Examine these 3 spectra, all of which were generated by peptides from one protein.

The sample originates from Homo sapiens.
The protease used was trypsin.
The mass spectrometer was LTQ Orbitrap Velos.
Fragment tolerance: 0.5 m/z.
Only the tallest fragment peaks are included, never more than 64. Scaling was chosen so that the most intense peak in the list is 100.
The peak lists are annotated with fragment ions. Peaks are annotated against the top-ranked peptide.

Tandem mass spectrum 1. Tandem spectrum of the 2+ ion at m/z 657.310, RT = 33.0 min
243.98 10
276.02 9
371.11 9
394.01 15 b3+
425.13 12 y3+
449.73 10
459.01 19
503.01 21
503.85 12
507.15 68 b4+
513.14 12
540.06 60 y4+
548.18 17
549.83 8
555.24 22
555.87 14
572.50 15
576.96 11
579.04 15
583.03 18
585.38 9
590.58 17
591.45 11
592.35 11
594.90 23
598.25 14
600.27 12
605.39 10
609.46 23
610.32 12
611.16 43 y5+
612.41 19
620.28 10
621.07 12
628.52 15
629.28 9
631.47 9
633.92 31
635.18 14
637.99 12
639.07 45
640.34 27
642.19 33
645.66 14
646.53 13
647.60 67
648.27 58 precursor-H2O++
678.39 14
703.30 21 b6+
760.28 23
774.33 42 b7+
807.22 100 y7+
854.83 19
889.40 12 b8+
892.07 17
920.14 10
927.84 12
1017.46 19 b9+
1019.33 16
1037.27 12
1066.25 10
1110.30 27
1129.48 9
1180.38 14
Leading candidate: YVMLPVADQYD (confidence 0.99)

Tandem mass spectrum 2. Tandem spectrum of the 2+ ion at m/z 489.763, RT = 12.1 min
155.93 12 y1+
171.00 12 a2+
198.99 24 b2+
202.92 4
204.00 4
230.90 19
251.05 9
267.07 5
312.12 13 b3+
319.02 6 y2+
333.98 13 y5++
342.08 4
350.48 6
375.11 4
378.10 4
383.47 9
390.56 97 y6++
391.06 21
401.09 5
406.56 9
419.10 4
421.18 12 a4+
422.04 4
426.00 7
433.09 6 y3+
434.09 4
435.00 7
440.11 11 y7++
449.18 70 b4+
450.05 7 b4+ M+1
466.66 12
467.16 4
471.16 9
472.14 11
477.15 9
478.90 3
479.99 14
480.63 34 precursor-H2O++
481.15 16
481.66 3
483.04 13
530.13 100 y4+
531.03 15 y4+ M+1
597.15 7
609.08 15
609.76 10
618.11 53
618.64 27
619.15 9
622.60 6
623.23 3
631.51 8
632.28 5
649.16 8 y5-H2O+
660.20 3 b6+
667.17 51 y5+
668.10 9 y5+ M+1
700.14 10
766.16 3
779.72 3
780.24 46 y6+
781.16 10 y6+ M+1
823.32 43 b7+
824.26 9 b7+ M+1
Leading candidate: VVLHPNYH (confidence 0.99)

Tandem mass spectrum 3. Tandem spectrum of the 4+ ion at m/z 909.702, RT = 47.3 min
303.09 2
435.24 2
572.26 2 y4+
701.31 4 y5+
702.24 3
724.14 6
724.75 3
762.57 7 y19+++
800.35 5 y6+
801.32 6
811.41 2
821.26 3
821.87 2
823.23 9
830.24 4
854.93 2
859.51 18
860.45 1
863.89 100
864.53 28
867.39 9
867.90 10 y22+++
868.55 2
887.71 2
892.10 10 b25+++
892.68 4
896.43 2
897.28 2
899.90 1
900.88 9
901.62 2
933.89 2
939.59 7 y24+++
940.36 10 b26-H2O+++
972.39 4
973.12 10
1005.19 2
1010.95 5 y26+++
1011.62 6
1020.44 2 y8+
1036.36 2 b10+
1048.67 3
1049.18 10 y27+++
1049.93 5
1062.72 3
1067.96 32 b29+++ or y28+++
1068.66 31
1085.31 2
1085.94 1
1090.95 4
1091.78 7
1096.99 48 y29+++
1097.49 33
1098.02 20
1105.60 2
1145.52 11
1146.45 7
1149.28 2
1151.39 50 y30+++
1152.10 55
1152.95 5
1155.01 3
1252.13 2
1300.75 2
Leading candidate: ALYSGNDVTDISDDRFPKPPEIANGYVEHLFR (confidence 0.99)

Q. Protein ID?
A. Haptoglobin-related protein (HPR, P00739).

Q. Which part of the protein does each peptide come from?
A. ALYSGNDVTDISDDRFPKPPEIANGYVEHLFR (19-50), VVLHPNYH (178-185), YVMLPVADQYD (240-250).

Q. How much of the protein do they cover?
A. 51 of its 348 residues (15%).